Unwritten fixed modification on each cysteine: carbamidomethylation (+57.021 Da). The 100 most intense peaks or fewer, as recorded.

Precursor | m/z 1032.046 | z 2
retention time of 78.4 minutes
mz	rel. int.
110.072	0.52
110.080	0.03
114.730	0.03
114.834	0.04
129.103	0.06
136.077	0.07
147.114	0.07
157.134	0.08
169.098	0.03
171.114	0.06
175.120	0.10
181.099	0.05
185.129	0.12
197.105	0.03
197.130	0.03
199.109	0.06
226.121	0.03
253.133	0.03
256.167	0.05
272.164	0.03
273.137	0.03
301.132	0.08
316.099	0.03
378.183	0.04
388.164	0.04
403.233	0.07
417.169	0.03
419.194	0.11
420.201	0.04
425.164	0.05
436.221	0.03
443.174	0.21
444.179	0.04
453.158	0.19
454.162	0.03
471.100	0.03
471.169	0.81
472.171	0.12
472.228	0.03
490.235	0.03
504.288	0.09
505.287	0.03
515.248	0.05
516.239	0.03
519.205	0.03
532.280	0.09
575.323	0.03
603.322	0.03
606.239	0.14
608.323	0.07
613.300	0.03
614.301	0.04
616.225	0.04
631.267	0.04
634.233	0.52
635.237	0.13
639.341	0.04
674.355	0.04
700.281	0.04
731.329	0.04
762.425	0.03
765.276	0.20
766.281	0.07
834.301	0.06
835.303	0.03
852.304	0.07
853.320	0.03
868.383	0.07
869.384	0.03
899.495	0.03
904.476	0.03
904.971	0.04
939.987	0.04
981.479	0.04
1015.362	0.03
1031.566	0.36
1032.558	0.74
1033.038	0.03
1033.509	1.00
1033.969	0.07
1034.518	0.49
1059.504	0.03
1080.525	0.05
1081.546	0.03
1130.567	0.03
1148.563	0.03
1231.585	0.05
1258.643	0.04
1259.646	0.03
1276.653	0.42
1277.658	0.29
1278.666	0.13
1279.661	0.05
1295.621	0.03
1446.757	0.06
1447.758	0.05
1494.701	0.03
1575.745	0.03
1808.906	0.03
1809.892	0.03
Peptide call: AIAPTYGIPVVLHTDHCAK (very high, 99%)
Mods: only the fixed ones | Theoretical neutral mass: 2062.0670 Da | Matched intensity: 28% | Bonds covered: 12 of 18 | From protein: Fructose-bisphosphate aldolase (FBA1, Q9URB4) | Protein positions: 95-113 | Protein's organism: Candida albicans | Precursor neutral mass: 2062.077 Da
Fragment assignments: y1 = 147.114 | y3 = 378.183 | y4 = 515.248 | y6 = 731.329 | y7 = 868.383 | y8 = 981.479 | y9 = 1080.525 | y11 = 1276.653 | y13 = 1446.757 | y16^2+ = 904.476 | y17^2+ = 939.987 | b2 = 185.129 | b3 = 256.167 | b7 = 674.355 | y1-18 = 129.103 | y11-18 = 1258.643 | a2 = 157.134 | int(PTYG) = 419.194 | int(PTYGI) = 532.280 | imm H = 110.072 | imm Y = 136.077 | int(PTYG) iso1 = 420.201 | y7 iso1 = 869.384 | y16^2+ iso1 = 904.971 | y11-18 iso1 = 1259.646 | y11 iso1 = 1277.658 | y11 iso2 = 1278.666 | y11 iso3 = 1279.661 | y13 iso1 = 1447.758

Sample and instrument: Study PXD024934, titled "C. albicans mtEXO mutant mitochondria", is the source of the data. organism=Candida albicans. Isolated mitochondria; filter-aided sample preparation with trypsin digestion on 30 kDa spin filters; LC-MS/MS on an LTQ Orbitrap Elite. Sample details: material: isolated mitochondria; extract: FASP trypsin digest. For digestion, trypsin was used. Instrument: LTQ Orbitrap Elite, HCD.